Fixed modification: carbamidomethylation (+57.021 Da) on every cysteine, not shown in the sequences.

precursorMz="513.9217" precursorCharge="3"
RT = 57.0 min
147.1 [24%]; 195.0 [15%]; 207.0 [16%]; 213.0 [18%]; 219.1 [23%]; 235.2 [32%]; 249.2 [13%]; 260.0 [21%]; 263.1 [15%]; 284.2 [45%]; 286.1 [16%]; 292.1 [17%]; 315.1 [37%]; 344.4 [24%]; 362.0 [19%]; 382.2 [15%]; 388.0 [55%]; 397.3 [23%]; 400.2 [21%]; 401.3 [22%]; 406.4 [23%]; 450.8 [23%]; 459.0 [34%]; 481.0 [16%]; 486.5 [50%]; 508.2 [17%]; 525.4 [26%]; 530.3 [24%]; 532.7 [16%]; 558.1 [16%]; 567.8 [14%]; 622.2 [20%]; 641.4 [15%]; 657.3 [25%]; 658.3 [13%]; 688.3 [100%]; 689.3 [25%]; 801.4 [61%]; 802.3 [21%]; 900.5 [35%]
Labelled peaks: 147.1 is y_1, 263.1 is y_4++, 284.2 is y_2, 388.0 is b_3-H2O, 397.3 is y_3, 401.3 is y_6++, 450.8 is y_7++, 525.4 is y_4, 532.7 is y_8++, 567.8 is y_9++, 622.2 is b_5-H2O, 641.4 is y_10++, 688.3 is y_5, 689.3 is y_5 iso1, 801.4 is y_6, 802.3 is y_6 iso1, 900.5 is y_7
Ranking:
#1 EEM[Oxidation]AYVLYQLHK (prob. 99%)
Mods: oxidation on M3
Formula: C70H106N16O21S
Precursor mass error: -0.4 ppm
Explained intensity: 52%
Bond coverage: 10 of 11
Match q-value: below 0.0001
Protein: SLH domain-containing protein (HMPREF0389_00408, D6GS52)
Residues: 247-258
Taxon: Filifactor alocis
Measured neutral mass: 1538.743 Da
Stretches of unproven order: none

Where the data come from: The biological source of the sample is Filifactor alocis. Recorded for this sample: material: cells; medium: fastidious anaerobe agar; time: 3 days; extract: tryptic digest (PreOmics iST). Peptides were generated by digestion with trypsin. Instrument: Orbitrap Fusion, HCD. Fragment tolerance: 0.5 m/z.